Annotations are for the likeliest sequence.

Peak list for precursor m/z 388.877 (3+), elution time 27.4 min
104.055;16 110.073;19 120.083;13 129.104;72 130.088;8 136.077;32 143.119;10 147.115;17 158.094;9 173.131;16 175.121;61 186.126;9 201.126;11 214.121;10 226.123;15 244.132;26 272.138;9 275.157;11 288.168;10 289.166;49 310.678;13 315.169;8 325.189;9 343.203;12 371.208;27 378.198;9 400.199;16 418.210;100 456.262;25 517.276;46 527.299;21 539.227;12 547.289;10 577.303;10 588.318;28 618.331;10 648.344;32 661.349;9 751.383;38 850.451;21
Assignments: y1 = 175.121, y2 = 289.166, y3 = 418.210, y4 = 517.276, y5 = 588.318, y6 = 751.383, y7 = 850.451, y9²⁺ = 547.289, b3 = 315.169, b5 = 577.303, b6 = 648.344, y1-NH3 = 158.094, y2-NH3 = 272.138, y3-H2O = 400.199, internal N(+0.98)K = 244.132, internal N(+0.98)KV = 343.203, immonium Y = 136.077
Candidates, best first:
* AN(+0.98)KVYAVENR (confidence 98%)
Modifications: deamidation on N2; Elemental formula: C50H81N15O17; Monoisotopic mass: 1163.5935 Da; Bonds covered: 8 of 9; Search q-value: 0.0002; Residues whose order the peaks leave open: N2-K3

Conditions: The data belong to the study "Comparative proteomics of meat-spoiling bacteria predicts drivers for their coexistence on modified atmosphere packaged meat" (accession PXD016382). Experimental condition: material: bacterial cells; medium: meat simulation medium; time: exponential growth phase. Enzyme: trypsin. Fragmentation was carried out by HCD, with Q Exactive HF-X as the instrument.